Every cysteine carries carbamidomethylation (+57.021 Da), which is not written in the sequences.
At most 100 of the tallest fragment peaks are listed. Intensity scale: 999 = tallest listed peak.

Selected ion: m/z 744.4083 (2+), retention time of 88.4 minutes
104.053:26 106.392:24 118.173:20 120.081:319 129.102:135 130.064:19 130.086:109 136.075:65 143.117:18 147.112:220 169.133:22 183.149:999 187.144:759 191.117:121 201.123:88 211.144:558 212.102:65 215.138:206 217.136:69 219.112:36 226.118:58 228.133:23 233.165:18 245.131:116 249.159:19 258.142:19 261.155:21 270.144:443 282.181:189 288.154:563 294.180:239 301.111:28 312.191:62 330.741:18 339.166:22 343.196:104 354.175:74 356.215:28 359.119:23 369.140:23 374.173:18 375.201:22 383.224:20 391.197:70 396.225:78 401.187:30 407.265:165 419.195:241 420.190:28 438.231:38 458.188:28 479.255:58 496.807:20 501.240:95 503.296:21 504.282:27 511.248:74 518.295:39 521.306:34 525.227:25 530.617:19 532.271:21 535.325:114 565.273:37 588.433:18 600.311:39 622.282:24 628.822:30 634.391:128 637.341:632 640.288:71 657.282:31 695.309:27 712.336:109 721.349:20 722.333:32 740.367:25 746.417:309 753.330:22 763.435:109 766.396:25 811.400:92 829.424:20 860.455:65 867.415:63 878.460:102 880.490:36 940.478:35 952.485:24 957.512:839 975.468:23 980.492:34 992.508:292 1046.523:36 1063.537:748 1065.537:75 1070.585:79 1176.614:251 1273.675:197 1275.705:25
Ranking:
#1 TLPLANDEVQLFK [very strong]
Monoisotopic mass: 1486.8031 Da
Precursor mass error: -0.7 ppm
Matched intensity: 59%
Bond coverage: 11 of 12
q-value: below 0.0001
Protein match: Protein SLA2 (SLA2, P33338)
Taxon: Saccharomyces cerevisiae
Measured neutral mass: 1486.802 Da
Peak labels: 147.112 y1 | 294.180 y2 | 407.265 y3 | 535.325 y4 | 634.391 y5 | 763.435 y6 | 878.460 y7 | 992.508 y8 | 1063.537 y9 | 532.271 y9²⁺ | 1176.614 y10 | 1273.675 y11 | 637.341 y11²⁺ | 215.138 b2 | 312.191 b3 | 129.102 y1-H2O | 130.086 y1-NH3 | 518.295 y4-NH3 | 860.455 y7-H2O | 975.468 y8-NH3 | 1046.523 y9-NH3 | 628.822 y11-NH3²⁺ | 187.144 a2 | 183.149 int. LP-CO | 211.144 int. LP | 228.133 int. VQ | 282.181 int. PLA | 359.119 int. NDE | 396.225 int. PLAN | 458.188 int. NDEV | 511.248 int. PLAND | 640.288 int. PLANDE | 120.081 immonium F

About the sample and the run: The sample analysed here came from Saccharomyces cerevisiae. The enzyme used for digestion was trypsin. Measured on Q Exactive (HCD).